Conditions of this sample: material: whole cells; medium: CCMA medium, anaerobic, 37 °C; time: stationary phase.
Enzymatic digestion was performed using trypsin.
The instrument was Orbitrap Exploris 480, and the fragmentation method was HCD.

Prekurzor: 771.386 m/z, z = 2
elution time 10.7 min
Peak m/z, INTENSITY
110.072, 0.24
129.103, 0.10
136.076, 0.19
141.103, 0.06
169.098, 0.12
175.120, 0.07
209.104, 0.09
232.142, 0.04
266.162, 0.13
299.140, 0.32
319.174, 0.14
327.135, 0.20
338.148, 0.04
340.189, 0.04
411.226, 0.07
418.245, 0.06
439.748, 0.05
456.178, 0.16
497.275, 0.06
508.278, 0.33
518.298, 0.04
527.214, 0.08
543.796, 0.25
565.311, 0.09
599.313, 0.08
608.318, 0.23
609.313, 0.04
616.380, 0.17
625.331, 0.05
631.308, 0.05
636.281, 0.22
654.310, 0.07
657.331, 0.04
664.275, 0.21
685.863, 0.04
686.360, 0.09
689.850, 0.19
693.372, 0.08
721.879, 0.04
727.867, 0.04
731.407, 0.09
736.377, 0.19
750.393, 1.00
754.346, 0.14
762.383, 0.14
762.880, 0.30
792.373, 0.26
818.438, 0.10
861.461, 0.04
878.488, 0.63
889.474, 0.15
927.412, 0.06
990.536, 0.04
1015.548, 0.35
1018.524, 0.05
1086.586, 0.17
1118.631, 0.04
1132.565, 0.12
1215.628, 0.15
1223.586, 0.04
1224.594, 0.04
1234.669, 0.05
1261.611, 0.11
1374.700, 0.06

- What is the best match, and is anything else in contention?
  YYEAHKGQFVSGR - 99%

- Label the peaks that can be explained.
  [(110.072, "immonium H"), (136.076, "immonium Y"), (175.120, "y1"), (209.104, "internal-AH"), (232.142, "y2"), (266.162, "internal-HK"), (299.140, "a2"), (319.174, "y3"), (327.135, "b2"), (338.148, "internal-EAH"), (418.245, "y4"), (439.748, "y8++"), (456.178, "b3"), (508.278, "y9++"), (527.214, "b4"), (543.796, "y10++"), (565.311, "y5"), (599.313, "y11-H2O++"), (608.318, "y11++"), (636.281, "a5"), (664.275, "b5"), (689.850, "y12++"), (693.372, "y6"), (750.393, "y7"), (762.383, "prec-H2O++"), (792.373, "b6"), (861.461, "y8-NH3"), (878.488, "y8"), (1015.548, "y9"), (1086.586, "y10"), (1215.628, "y11"), (1223.586, "b10"), (1224.594, "b10 isotope")]